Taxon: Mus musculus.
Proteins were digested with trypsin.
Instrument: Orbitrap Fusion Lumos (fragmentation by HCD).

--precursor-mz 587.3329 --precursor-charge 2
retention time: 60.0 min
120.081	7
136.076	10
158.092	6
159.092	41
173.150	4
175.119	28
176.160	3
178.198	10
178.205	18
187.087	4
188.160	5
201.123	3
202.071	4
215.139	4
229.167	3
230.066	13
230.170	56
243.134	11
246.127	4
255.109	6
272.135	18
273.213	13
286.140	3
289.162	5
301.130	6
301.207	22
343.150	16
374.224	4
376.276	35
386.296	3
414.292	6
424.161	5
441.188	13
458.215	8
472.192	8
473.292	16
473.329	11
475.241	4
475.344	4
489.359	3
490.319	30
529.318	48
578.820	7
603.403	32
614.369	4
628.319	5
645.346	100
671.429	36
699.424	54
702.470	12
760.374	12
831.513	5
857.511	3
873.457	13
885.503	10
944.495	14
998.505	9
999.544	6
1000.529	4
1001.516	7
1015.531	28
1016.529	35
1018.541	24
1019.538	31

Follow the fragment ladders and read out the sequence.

Precursor: m/z 587.3329; charge: 2+; neutral mass: 1172.651 Da.

y series, read from the C-terminus, starting from water plus a proton (19.018):
y1 175.119: +156.101 = R
y2 289.162: +114.043 = N
y3 475.241: +186.079 = W
y5 645.346: +170.105 = a gap that fits A + V, or G + L/I (order open)
y6 760.374: +115.028 = D
y7 873.457: +113.083 = L/I
What is left from the last y ion to MH+: 300.20 = A with the terminal +229.16

For the b series, read from the N-terminus and start from a proton (1.007):
b1 301.207: +300.200 = A with the terminal +229.16
b2 414.292: +113.085 = L/I
b3 529.318: +115.026 = D
b5 699.424: +170.106 = a gap that fits A + V, or G + L/I (order open)
b6 885.503: +186.079 = W
b7 999.544: +114.041 = N
Step from the last b ion to MH+ less water: 156.10 = R

These singly charged ions give only part of the sequence: [+229.1629]-ALD<170.106>WNR. L stands for leucine or isoleucine, which have the same mass.

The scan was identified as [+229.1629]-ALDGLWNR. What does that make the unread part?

- GL: calculated 170.106, observed 170.106
The peptide's calculated mass is 1172.650 Da.

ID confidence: 99%
Fragment annotation:
- 158.092: y1-NH3
- 159.092: Imm-W
- 175.119: y1
- 230.170: cleaved tag
- 272.135: y2-NH3
- 273.213: a1
- 286.140: LDG internal
- 289.162: y2
- 301.130: WN internal
- 301.207: b1
- 386.296: a2
- 414.292: b2
- 458.215: y3-NH3
- 475.241: y3
- 529.318: b3
- 578.820: precursor-NH3^2
- 628.319: y5-NH3
- 645.346: y5
- 671.429: a5
- 699.424: b5
- 760.374: y6
- 857.511: a6
- 873.457: y7
- 885.503: b6
- 999.544: b7